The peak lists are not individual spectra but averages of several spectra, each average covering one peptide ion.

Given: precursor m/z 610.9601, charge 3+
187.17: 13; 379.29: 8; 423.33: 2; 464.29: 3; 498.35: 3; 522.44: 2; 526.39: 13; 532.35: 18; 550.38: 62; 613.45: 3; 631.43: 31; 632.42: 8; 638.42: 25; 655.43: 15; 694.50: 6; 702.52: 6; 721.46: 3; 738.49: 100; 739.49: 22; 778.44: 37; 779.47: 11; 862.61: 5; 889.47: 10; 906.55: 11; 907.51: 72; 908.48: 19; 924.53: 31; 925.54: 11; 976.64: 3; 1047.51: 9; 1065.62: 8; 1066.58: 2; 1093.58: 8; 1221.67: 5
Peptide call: DHPLSVEEWTSFLDR, fairly confident
Mods: none
Share of listed intensity explained: 79%
Peaks accounted for:
- a5, 522.44
- b5-H2O or y4-H2O, 532.35
- y4 or b5, 550.38
- b6-H2O, 631.43
- b6-H2O iso1, 632.42
- y6-NH3, 721.46
- y6, 738.49
- y6 iso1, 739.49
- b7, 778.44
- b7 iso1, 779.47
- b8-H2O, 889.47
- y7-H2O, 906.55
- b8, 907.51
- b8 iso1, 908.48
- y7, 924.53
- y7 iso1, 925.54
- a9, 1065.62
- b9, 1093.58

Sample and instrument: Biological source: Zea mays. The fragmentation method was HCD. Fragment m/z values are accurate only to about 0.5.